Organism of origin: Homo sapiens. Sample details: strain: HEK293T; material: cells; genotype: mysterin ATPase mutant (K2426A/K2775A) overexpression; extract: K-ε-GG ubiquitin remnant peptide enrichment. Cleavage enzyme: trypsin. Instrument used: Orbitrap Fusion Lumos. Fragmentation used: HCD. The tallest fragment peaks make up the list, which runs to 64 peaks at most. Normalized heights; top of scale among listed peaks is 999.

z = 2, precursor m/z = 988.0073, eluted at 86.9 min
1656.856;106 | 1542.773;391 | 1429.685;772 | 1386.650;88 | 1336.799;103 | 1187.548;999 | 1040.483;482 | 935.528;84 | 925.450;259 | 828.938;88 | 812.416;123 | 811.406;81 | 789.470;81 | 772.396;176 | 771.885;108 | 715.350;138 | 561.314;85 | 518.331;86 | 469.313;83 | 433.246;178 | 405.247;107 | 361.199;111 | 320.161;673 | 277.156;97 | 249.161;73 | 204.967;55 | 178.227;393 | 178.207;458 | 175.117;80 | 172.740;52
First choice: GVYLLK[GG]FDNSYSLWR
Estimated probability: 99%
Modified residues: a diglycine remnant of ubiquitin on K6
Molecular formula: C93H135N23O25
Calculated monoisotopic mass: 1973.9999 Da
Mass error: +0.1 ppm
Share of listed intensity explained: 73%
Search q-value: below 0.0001
From protein: Golgi resident protein GCP60 (ACBD3, Q9H3P7)
Position in protein: 502-516
Taxon: Homo sapiens
Measured neutral mass: 1974.000 Da
Fragment annotation: 1187.548 [y9]; 1429.685 [y10]; 320.161 [b3]; 1040.483 [y8]; 1542.773 [y11]; 925.450 [y7]; 433.246 [b4]; 715.350 [y10 2+]; 361.199 [y2]; 771.885 [y11 2+]; 405.247 [a4]; 277.156 [internal-YL]; 561.314 [y4]; 935.528 [b7]; 469.313 [internal-LLK[GG]]; 811.406 [y6]; 175.117 [y1]; 249.161 [internal-YL-CO]